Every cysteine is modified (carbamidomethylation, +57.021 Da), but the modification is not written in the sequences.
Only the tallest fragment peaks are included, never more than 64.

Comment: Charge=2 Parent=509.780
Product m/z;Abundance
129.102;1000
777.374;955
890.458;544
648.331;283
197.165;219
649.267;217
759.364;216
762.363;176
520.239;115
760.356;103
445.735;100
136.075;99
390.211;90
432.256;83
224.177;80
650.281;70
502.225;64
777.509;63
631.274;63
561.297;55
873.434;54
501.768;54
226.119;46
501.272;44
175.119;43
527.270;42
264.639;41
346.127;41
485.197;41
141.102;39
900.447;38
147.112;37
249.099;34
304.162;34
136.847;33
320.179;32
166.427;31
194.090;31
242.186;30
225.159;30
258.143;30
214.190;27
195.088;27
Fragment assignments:
m/z 147.112: y1
m/z 432.256: y3
m/z 561.297: y4
m/z 648.331: y5
m/z 777.374: y6
m/z 890.458: y7
m/z 445.735: y7^2+
m/z 242.186: b2
m/z 129.102: y1-H2O
m/z 258.143: y2-H2O
m/z 759.364: y6-H2O
m/z 873.434: y7-NH3
m/z 224.177: b2-H2O
m/z 225.159: b2-NH3
m/z 214.190: a2
m/z 346.127: internal ESE
m/z 502.225: internal ESER
Likeliest peptide: KIESEREK [firm]
Modifications: none | Elemental formula: C42H75N13O16 | Calculated monoisotopic mass: 1017.5455 Da | Source protein: Desmoplakin (DSP, P15924) | Residues: 1880-1887 | Taxon: Homo sapiens | Residues the ladder does not order: R6-E7

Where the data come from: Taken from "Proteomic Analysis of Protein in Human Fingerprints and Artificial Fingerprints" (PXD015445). organism=Homo sapiens. Proteins were digested with trypsin. Instrument = Q Exactive; fragmentation = HCD.